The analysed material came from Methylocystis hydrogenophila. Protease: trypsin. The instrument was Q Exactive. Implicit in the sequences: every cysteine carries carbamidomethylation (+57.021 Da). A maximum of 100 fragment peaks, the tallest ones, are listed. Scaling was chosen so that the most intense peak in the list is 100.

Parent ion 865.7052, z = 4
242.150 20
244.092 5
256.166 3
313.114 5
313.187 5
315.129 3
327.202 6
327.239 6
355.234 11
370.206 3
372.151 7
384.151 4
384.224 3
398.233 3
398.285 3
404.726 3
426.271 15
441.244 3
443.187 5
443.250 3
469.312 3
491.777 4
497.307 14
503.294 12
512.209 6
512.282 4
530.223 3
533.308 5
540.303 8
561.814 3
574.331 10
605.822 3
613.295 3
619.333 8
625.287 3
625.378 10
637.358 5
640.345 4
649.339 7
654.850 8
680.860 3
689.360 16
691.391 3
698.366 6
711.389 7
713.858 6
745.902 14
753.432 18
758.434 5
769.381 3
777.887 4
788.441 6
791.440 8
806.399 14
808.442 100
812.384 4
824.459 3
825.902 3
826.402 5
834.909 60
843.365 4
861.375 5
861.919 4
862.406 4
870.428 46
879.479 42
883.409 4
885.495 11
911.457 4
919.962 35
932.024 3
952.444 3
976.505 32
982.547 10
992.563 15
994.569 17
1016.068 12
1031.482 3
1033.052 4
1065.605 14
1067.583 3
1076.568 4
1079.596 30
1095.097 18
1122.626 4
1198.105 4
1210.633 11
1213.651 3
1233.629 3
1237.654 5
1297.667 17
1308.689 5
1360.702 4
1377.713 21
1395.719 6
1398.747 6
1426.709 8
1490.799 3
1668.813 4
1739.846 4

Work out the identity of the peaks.
| m/z | ion |
|---|---|
| 503.29 | y4 |
| 574.33 | y5 |
| 711.39 | y6 |
| 808.44 | y7 |
| 404.73 | y7^2 |
| 879.48 | y8 |
| 992.56 | y9 |
| 1079.60 | y10 |
| 540.30 | y10^2 |
| 1210.63 | y11 |
| 605.82 | y11^2 |
| 1297.67 | y12 |
| 649.34 | y12^2 |
| 1426.71 | y13 |
| 713.86 | y13^2 |
| 777.89 | y14^2 |
| 806.40 | y15^2 |
| 1668.81 | y16 |
| 834.91 | y16^2 |
| 1739.85 | y17 |
| 870.43 | y17^2 |
| 919.96 | y18^2 |
| 976.51 | y19^2 |
| 1033.05 | y20^2 |
| 1076.57 | y21^2 |
| 1198.11 | y24^2 |
| 1233.63 | y25^2 |
| 242.15 | b3 |
| 355.23 | b4 |
| 426.27 | b5 |
| 497.31 | b6 |
| 753.43 | b8 |
| 994.57 | b10 |
| 1065.61 | b11 |
| 1122.63 | b12 |
| 1237.65 | b13 |
| 1308.69 | b14 |
| 1395.72 | b15 |
| 769.38 | y14-NH3^2 |
| 825.90 | y16-H2O^2 |
| 826.40 | y16-NH3^2 |
| 861.92 | y17-NH3^2 |
| 911.46 | y18-NH3^2 |
| 1377.71 | b15-H2O |
| 1490.80 | b16-H2O |
| 327.24 | a4 |
| 469.31 | a6 |
| 244.09 | internal AGD |
| 256.17 | internal ALA |
| 313.19 | internal IQA |
| 315.13 | internal GQE |
| 327.20 | internal ALAA |
| 370.21 | internal QQI |
| 372.15 | internal QAGD |
| 384.22 | internal LAAQ |
| 441.24 | internal AQQI |

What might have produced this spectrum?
{"AVALAAQQIQAGDASIIVAGGQESMSLAPHASQLR": 0.99}

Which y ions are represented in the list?
y4, y5, y6, y7, y8, y9, y10, y11, y12, y13, y14, y15, y16, y17, y18, y19, y20, y21, y24 and y25.